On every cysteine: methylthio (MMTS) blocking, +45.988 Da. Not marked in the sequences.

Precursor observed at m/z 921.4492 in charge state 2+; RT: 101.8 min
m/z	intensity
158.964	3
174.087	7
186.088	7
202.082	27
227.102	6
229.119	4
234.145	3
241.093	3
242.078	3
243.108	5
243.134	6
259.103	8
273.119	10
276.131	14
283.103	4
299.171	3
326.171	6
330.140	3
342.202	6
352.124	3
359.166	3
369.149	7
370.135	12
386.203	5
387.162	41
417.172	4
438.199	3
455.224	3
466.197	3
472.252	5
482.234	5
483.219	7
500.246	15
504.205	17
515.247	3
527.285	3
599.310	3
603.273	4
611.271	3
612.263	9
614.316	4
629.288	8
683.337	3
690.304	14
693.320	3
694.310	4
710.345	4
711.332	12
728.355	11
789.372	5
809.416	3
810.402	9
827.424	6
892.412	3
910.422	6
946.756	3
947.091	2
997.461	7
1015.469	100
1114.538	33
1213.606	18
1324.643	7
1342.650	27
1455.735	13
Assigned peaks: y2 = 243.108 | y3 = 330.140 | y4 = 417.172 | y5 = 504.205 | y6 = 603.273 | y7 = 690.304 | y8 = 789.372 | y10 = 1015.469 | y11 = 1114.538 | y12 = 1213.606 | y13 = 1342.650 | y14 = 1455.735 | b2 = 202.082 | b3 = 259.103 | b4 = 387.162 | b5 = 500.246 | b6 = 629.288 | b7 = 728.355 | b8 = 827.424 | y10-H2O = 997.461 | y13-H2O = 1324.643 | b3-H2O = 241.093 | b3-NH3 = 242.078 | b4-H2O = 369.149 | b4-NH3 = 370.135 | b5-H2O = 482.234 | b5-NH3 = 483.219 | b6-NH3 = 612.263 | b7-H2O = 710.345 | b7-NH3 = 711.332 | b8-H2O = 809.416 | b8-NH3 = 810.402 | a2 = 174.087 | a4 = 359.166 | a5 = 472.252 | GQ internal = 186.088 | PE internal = 227.102 | EV internal = 229.119 | IE internal = 243.134 | SGQ internal = 273.119 | GQI internal = 299.171 | VPE internal = 326.171 | IEV internal = 342.202 | SGQI internal = 386.203
ID: NSGQIEVVPEVSVSSSHS (firm, 99%)
Share of listed intensity explained: 87% | Backbone bonds with an ion: 14 of 17 | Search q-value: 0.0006 | Source protein: PHD finger protein 3 (PHF3, Q92576) | Precursor neutral mass: 1840.884 Da | Termini: one end was not made by the enzyme | Order taken from the database: N1-S2, P9-E10, H17-S18

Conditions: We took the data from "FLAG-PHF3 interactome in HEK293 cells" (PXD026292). Source organism: Homo sapiens. Sample conditions: strain: HEK293T; material: cells (anti-FLAG immunoprecipitate); time: 48 h after transfection. The digesting enzyme was trypsin. Fragmentation: HCD; instrument: Q Exactive.